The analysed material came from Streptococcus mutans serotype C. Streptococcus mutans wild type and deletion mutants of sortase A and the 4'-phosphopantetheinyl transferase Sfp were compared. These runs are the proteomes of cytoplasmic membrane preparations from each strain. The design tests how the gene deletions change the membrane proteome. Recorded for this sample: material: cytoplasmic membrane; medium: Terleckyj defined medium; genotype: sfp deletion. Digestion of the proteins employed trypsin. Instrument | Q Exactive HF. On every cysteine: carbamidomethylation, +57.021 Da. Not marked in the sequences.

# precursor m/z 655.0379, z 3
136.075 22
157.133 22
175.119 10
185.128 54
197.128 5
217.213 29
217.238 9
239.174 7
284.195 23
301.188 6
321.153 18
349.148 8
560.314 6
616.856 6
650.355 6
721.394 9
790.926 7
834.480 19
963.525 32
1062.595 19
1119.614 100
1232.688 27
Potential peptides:
1. IAVVGAGYIGVELAEAFKR (99%)
Molecular formula: C91H147N23O25
Mass error: -1.0 ppm
Explained intensity: 83%
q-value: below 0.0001
Order taken from the database: I1-A2, G5-Y8, E15-K18
Marked peaks: 136.08: immonium Y, 157.13: a(2), 175.12: y(1), 185.13: b(2), 284.20: b(3), 349.15: int. GAGY, 560.31: y(10)++, 616.86: y(11)++, 650.36: y(5), 721.39: y(6), 790.93: y(15)++, 834.48: y(7), 963.53: y(8), 1062.60: y(9), 1119.61: y(10), 1232.69: y(11)